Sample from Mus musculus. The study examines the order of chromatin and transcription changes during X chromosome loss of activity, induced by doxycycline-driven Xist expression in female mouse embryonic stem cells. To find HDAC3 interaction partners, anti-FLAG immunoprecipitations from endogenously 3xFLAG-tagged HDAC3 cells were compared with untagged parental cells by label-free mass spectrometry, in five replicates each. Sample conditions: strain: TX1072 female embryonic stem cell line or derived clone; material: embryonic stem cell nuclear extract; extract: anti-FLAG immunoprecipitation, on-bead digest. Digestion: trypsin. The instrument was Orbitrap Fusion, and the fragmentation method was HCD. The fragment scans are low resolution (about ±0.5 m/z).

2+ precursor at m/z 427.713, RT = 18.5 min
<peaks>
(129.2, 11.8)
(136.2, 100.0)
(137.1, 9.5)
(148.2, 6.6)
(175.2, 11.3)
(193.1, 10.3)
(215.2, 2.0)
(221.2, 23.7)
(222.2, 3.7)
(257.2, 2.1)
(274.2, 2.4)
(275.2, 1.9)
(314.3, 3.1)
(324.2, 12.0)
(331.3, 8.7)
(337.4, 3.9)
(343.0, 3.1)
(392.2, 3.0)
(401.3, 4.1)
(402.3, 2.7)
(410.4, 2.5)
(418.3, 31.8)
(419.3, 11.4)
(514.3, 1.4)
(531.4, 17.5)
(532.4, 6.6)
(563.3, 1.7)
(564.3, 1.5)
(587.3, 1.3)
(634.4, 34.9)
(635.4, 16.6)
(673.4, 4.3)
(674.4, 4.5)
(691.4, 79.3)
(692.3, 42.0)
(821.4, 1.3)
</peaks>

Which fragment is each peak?
y1 (175.2), a2 (193.1), b2 (221.2), y2 (274.2), y3-NH3 (314.3), b3 (324.2), y3 (331.3), y7-H2O++ (337.4), y4-NH3 (401.3), y4 (418.3), y4 M+1 (419.3), y5-NH3 (514.3), y5 (531.4), y5 M+1 (532.4), b6-H2O (563.3), y6 (634.4), y6 M+1 (635.4), y7-H2O (673.4), y7-NH3 (674.4), y7 (691.4), y7 M+1 (692.3)

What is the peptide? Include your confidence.
YGCLSGVR
ID confidence: high, 99%
Close rivals: none close

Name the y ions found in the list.
y1, y2, y3, y4, y5, y6 and y7.

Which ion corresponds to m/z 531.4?
The m/z 531.4 peak is y5, meaning the last 5 residues (LSGVR), charge 1+.